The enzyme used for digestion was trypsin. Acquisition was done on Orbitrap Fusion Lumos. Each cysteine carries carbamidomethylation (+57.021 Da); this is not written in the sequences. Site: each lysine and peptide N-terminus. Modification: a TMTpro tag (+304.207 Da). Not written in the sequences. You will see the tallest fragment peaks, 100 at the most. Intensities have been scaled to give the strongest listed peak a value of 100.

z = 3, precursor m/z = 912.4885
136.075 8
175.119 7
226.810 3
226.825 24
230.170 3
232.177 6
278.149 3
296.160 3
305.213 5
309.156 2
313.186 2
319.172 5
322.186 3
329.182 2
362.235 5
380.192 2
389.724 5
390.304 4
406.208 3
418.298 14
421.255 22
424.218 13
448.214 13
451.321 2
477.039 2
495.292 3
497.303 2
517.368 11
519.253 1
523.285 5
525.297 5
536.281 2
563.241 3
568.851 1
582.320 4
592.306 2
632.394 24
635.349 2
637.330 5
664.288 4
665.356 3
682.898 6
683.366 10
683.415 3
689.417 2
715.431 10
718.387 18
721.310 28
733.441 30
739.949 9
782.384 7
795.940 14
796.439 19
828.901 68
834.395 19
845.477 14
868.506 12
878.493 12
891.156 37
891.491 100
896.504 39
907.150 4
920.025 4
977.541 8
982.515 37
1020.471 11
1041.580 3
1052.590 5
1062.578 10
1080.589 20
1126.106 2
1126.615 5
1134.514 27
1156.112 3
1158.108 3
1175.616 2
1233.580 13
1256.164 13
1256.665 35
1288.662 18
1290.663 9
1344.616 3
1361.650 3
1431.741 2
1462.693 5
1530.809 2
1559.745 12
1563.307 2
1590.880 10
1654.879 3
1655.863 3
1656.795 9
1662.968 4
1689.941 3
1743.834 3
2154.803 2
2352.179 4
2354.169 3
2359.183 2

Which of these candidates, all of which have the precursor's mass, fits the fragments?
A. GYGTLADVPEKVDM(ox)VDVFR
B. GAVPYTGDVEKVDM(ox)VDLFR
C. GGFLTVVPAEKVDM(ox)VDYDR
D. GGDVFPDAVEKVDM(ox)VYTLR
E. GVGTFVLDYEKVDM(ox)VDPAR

Select A (GYGTLADVPEKVDM(ox)VDVFR). The counts of b and y ions that match are 15 for A, 3 for B, 2 for C, 2 for D and 3 for E.

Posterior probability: 99%
Peak assignments: 175.119 y1; 322.186 y2; 421.255 y3; 536.281 y4; 635.349 y5; 782.384 y6; 1654.879 y11; 362.235 b1; 525.297 b2; 582.320 b3; 683.366 b4; 982.515 b7; 920.025 b12²⁺; 977.541 b13²⁺; 1158.108 b16²⁺; 519.253 y4-NH3; 718.387 y6-CH4SO; 1590.880 y11-CH4SO; 1689.941 y12-CH4SO; 665.356 b4-H2O; 497.303 a2; 891.156 precursor-CH4SO³⁺; 136.075 imm(Y); 305.213 intact tag; 891.491 precursor-CH4SO³⁺ iso1
Probably co-isolated: LVDTYPSPPTQVNWLGTDESGR/3 at m/z 912.80, with 319.172 y3; 448.214 y4; 517.368 b2; 563.241 y5; 632.394 b3; 664.288 y6; 721.310 y7; 733.441 b4; 834.395 y8; 896.504 b5; 1020.471 y9; 1080.589 b7; 1134.514 y10; 1233.580 y11; 1462.693 y13; 1559.745 y14; 1656.795 y15; 1743.834 y16